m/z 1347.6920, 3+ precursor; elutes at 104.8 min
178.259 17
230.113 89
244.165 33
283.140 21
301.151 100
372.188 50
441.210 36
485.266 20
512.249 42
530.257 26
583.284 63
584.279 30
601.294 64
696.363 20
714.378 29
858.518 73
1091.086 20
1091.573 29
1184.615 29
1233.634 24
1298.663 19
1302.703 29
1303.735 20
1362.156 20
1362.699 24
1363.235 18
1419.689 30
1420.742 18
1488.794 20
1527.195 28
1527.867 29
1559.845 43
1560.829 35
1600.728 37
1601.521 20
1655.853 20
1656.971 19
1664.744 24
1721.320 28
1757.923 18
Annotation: 230.11 (b2); 244.17 (y2); 283.14 (b3-H2O); 301.15 (b3); 372.19 (b4); 441.21 (b5-H2O); 512.25 (b6-H2O); 530.26 (b6); 583.28 (b7-H2O); 601.29 (b7); 696.36 (b8-H2O); 714.38 (b8); 858.52 (y7); 1091.09 (y20++); 1302.70 (y11); 1488.79 (y13); 1559.85 (y14)
Sequences that fit:
1. TQAASAAIQFTIDQEVADQAATHIASVSELDRPVYVPK	90%
Modified residues: none
Chemical formula: C177H282N48O60
Calculated monoisotopic mass: 4040.0491 Da
Matched intensity: 58%
Residues whose order the peaks leave open: T1-Q2, S5-A6, Q9-D18, Q19-I24, S26-V27, S28-D31, R32-V36, P37-K38

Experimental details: The sample: organism: Saccharomyces cerevisiae. Peptides were produced with trypsin as the protease. Which fragmentation method? HCD.